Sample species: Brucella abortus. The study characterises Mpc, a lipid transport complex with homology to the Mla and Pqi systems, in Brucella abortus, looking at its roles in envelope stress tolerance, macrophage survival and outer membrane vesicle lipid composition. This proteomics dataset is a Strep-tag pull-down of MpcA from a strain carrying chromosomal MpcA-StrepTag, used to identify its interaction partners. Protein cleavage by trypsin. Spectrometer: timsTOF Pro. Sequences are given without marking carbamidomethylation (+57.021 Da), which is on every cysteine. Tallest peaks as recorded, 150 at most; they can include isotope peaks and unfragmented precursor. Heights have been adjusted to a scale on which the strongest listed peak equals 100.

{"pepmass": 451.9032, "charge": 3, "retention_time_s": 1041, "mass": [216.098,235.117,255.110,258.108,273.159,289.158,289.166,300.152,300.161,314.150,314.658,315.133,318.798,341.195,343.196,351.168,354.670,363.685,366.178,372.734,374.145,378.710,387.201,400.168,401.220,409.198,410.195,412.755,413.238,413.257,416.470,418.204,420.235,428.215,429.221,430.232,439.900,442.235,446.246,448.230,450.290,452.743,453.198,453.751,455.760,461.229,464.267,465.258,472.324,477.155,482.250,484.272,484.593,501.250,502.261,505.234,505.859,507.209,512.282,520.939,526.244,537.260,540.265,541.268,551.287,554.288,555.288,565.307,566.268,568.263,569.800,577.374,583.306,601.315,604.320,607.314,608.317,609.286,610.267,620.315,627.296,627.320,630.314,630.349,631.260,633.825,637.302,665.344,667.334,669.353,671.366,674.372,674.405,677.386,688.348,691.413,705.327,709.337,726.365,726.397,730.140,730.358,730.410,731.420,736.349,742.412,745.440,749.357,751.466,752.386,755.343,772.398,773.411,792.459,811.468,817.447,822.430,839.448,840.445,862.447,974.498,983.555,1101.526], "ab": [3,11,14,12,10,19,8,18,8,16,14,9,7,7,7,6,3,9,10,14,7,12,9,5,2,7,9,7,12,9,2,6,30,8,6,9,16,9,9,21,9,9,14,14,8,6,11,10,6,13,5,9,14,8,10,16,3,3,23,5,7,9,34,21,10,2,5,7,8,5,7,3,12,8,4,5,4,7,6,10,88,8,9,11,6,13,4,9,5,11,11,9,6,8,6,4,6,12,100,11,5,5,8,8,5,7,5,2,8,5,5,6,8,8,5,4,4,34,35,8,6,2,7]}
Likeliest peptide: SGADAIIVSNHGGR
Confidence: 99%
PTMs: none; Molecular formula: C55H92N20O20; Calculated monoisotopic mass: 1352.6797 Da; Precursor error: +6.0 ppm; Share of listed intensity explained: 37%; From protein: LldD, L-lactate dehydrogenase (lldD, Q579D8); Residues: 266-279; Taxon: Brucella abortus; Observed mass: 1352.688 Da; Order not shown by the fragments: G2-A3, A5-I6, N10-H11, G12-R14
Annotated peaks: 289.166 [y3]; 540.265 [y5]; 627.296 [y6]; 314.150 [y6 2+]; 726.365 [y7]; 363.685 [y7 2+]; 839.448 [y8]; 420.235 [y8 2+]; 512.282 [y10 2+]; 569.800 [y11 2+]; 633.825 [y13 2+]; 216.098 [b3]; 409.198 [y4-NH3]; 609.286 [y6-H2O]; 610.267 [y6-NH3]; 709.337 [y7-NH3]; 822.430 [y8-NH3]; 258.108 [internal ADA]; 413.238 [internal DAII]; 541.268 [y5 M+1]; 840.445 [y8 M+1]